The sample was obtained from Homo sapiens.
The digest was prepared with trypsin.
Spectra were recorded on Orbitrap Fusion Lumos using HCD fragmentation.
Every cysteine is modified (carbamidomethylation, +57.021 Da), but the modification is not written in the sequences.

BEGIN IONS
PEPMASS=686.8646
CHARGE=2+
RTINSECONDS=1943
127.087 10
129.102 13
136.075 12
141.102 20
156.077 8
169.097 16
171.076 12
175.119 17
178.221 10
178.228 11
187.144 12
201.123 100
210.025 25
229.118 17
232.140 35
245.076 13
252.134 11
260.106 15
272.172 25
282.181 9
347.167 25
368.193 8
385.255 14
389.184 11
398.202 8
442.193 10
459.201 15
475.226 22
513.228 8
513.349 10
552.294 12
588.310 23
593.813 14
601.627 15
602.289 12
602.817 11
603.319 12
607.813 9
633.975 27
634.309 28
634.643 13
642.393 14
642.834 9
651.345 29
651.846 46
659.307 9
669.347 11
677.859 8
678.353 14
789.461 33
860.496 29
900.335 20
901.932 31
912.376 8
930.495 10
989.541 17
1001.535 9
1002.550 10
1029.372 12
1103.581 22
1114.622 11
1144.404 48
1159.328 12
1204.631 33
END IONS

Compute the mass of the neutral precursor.
Take the m/z, subtract 1.00728, multiply what remains by 2, and you get 1371.715 Da.

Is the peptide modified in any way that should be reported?
None to report.

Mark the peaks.
175.12 [y1 +R] | 272.17 [y2 +P] | 385.26 [y3 +L] | 513.35 [y4 +K] | 642.39 [y5 +E] | 789.46 [y6 +F] | 860.50 [y7 +A] | 989.54 [y8 +E] | 1103.58 [y9 +N] | 552.29 [y9++] | 1204.63 [y10 +T] | 602.82 [y10++] | 651.35 [y11++ +P] | 169.10 [b2 +AP] | 513.23 [b5 +TNE] | 593.81 [y10-H2O++] | 642.83 [y11-NH3++] | 252.13 [b3-H2O] | 141.10 [a2] | 677.86 [precursor-H2O++] | 678.35 [precursor-NH3++] | 442.19 [internal PTNE] | 603.32 [y10++ isotope]

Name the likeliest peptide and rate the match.
APTNEAFEKLPR
Certainty: secure